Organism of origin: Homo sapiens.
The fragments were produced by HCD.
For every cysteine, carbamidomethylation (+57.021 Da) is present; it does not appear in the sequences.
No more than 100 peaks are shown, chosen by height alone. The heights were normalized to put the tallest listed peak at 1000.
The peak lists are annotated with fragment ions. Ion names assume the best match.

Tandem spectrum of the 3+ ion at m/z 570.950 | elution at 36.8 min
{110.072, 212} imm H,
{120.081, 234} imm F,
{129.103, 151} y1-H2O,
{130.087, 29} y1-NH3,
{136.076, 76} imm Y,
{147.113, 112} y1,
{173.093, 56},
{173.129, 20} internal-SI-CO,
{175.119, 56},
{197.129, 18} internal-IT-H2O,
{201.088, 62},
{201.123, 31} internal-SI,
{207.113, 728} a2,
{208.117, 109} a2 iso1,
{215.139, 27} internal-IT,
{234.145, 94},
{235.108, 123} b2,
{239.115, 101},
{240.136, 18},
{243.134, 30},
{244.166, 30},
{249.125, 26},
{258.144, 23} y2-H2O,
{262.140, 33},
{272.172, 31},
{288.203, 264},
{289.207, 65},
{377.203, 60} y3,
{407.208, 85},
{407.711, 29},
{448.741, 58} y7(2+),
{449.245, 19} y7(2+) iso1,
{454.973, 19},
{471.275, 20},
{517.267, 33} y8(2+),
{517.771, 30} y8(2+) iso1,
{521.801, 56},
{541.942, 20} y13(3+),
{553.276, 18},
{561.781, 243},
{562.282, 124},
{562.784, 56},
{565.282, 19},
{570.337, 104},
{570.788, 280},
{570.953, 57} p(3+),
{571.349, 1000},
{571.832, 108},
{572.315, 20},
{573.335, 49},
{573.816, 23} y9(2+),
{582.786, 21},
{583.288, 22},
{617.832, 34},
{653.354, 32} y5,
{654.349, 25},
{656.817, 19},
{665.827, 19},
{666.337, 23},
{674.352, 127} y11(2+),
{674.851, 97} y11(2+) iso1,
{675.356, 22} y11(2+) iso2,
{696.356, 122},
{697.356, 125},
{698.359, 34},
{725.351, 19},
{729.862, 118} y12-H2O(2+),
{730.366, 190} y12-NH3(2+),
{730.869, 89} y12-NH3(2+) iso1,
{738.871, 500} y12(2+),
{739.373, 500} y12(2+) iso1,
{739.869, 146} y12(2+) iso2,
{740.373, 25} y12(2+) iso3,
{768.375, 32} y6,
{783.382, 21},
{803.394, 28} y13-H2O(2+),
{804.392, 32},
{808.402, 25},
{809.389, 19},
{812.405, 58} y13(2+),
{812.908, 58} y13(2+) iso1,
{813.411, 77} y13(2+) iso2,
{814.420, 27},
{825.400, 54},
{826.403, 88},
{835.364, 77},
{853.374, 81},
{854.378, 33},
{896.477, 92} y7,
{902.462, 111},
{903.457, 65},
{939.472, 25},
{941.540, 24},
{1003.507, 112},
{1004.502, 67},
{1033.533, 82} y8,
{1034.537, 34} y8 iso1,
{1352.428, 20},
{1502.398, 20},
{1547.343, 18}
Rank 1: SFENSIHKDYITEK - confident
Modified residues: none; Molecular formula: C76H115N19O26; Matched intensity: 50%; Cleavages seen: 10 of 13; Protein: 4-galactosyl-N-acetylglucosaminide 3-alpha-L-fucosyltransferase 9 (FUT9, Q9Y231); Neutral mass: 1709.828 Da; Residues whose order the peaks leave open: N4-S5, Y10-I11, T12-E13